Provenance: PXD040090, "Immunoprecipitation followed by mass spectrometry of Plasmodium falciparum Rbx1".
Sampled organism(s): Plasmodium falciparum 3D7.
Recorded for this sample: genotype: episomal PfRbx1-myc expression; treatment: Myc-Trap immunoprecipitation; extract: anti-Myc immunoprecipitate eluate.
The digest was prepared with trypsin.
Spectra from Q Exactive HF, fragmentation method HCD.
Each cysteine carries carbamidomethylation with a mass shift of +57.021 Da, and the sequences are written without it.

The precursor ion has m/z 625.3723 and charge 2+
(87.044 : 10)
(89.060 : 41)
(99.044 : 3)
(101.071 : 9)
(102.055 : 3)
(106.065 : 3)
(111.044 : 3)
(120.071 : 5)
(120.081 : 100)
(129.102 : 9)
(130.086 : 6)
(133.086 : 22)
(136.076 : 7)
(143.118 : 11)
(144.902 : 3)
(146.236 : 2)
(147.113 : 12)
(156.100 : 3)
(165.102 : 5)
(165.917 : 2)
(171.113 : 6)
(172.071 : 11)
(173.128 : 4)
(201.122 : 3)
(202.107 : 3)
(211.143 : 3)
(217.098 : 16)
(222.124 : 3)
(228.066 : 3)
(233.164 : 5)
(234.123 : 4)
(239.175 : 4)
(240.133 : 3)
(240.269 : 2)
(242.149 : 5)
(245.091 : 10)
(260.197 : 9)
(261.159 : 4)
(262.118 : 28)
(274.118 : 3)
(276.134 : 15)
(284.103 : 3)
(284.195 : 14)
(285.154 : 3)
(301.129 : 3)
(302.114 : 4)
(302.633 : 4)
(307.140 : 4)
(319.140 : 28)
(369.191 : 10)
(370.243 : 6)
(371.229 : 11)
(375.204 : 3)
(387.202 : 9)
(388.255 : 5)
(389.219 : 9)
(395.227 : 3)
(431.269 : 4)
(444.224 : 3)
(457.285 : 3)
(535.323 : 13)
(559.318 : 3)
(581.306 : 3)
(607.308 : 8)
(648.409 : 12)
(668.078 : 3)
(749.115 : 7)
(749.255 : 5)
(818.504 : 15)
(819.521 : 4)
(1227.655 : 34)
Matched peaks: 101.071: Q immonium | 120.081: F immonium | 129.102: y1-H2O | 130.086: y1-NH3 | 143.118: internal GI-CO | 147.113: y1 | 171.113: internal GI | 172.071: internal NG | 233.164: internal LF-CO | 234.123: a2 | 242.149: internal QL | 245.091: b2-NH3 | 260.197: y2 | 261.159: internal LF | 262.118: b2 | 276.134: internal FQ | 284.195: internal IGI | 285.154: internal NGI | 301.129: b3-H2O | 302.114: b3-NH3 | 319.140: b3 | 370.243: y3-H2O | 371.229: y3-NH3 | 388.255: y3 | 389.219: internal LFQ | 535.323: y4 | 648.409: y5 | 818.504: y7
Rank 1: FNGIGILFQLK
Confidence in the match: 0.99
Molecular formula: C61H96N14O14; Matched intensity: 57%; Backbone bonds with an ion: 8 of 10; Protein's organism: Plasmodium falciparum; Order not fixed by the main ion series: F1-N2, G5-I6